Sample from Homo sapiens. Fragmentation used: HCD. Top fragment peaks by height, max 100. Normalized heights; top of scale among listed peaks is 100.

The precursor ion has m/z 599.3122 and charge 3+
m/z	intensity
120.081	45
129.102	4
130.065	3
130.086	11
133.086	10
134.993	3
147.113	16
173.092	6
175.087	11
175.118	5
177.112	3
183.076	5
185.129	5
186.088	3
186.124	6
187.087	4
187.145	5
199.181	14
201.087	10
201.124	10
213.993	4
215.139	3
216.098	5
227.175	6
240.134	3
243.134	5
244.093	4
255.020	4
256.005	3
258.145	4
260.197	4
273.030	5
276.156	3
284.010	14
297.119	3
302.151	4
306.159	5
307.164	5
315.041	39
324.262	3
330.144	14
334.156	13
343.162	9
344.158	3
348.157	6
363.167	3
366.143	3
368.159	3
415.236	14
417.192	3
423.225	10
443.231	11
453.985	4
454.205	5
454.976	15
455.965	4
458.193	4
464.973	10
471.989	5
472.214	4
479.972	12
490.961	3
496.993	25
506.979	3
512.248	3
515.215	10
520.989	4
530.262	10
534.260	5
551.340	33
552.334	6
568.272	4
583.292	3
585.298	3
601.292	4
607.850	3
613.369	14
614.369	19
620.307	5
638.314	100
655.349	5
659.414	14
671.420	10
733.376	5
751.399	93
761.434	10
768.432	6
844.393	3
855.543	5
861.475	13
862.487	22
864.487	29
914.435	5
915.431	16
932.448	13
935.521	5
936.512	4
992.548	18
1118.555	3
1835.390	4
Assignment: EAFLSANAGAILSQFEK
Est. probability: 0.99
Also possible: -
Elemental formula: C81H126N20O26
Monoisotopic mass: 1794.9152 Da
Bonds covered: 10 of 16
Precursor neutral mass: 1794.915 Da
Order not shown by the fragments: E1-A2, L4-A8, S13-Q14
Interpreted peaks: {"147.113": "y1", "276.156": "y2", "423.225": "y3", "638.314": "y5", "751.399": "y6", "864.487": "y7", "935.521": "y8", "992.548": "y9", "201.087": "b2", "348.157": "b3", "932.448": "b10", "129.102": "y1-H2O", "130.086": "y1-NH3", "258.145": "y2-H2O", "534.260": "y4-NH3", "620.307": "y5-H2O", "183.076": "b2-H2O", "330.144": "b3-H2O", "443.231": "b4-H2O", "530.262": "b5-H2O", "601.292": "b6-H2O", "844.393": "b9-NH3", "914.435": "b10-H2O", "915.431": "b10-NH3", "173.092": "a2", "185.129": "int AI", "186.088": "int AN", "199.181": "int IL-CO", "201.124": "int LS", "216.098": "int SQ", "227.175": "int IL", "344.158": "int SANA", "363.167": "int SQF", "120.081": "imm. F"}